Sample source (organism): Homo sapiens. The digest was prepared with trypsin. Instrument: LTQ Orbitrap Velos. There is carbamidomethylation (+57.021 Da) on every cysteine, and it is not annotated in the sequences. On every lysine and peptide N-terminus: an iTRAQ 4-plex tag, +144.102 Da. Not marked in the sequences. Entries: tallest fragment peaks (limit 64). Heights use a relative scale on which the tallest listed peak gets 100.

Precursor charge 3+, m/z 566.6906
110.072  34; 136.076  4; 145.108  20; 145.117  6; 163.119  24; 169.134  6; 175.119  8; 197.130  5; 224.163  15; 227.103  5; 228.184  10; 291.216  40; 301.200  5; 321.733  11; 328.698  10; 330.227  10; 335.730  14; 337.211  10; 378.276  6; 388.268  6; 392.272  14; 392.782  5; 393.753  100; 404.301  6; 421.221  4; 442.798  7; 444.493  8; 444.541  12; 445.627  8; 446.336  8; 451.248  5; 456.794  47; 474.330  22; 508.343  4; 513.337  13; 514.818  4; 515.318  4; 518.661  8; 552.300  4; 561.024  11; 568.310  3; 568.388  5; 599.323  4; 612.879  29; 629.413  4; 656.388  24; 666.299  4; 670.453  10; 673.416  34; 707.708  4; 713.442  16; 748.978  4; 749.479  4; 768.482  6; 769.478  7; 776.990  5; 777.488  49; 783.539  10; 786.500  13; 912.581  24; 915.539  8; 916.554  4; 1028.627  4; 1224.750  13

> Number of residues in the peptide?
Peptide length = 11 residues.

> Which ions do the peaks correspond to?
291.22 is y1 +K | 224.16 is y2²⁺ +R | 673.42 is y4 +PE | 337.21 is y4²⁺ | 786.50 is y5 +L | 393.75 is y5²⁺ | 915.54 is y6 +E | 1028.63 is y7 +L | 514.82 is y7²⁺ | 1224.75 is y9 +PV | 612.88 is y9²⁺ | 748.98 is y10²⁺ +K | 474.33 is b2 +GK | 670.45 is b4 +PV | 335.73 is b4²⁺ | 783.54 is b5 +L | 392.27 is b5²⁺ | 912.58 is b6 +E | 456.79 is b6²⁺ | 513.34 is b7²⁺ +L | 656.39 is y4-NH3 | 328.70 is y4-NH3²⁺ | 768.48 is y5-H2O | 769.48 is y5-NH3 | 446.34 is a2 | 561.02 is prec-NH3³⁺ | 169.13 is int(PV-CO) | 197.13 is int(PV) | 227.10 is int(PE) | 145.11 is whole tag | 515.32 is y7²⁺ iso1 | 749.48 is y10²⁺ iso1 | 916.55 is y6 iso1

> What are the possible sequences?
- GKPVLELPERK: 99%

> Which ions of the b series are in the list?
b2, b4, b5, b6 and b7.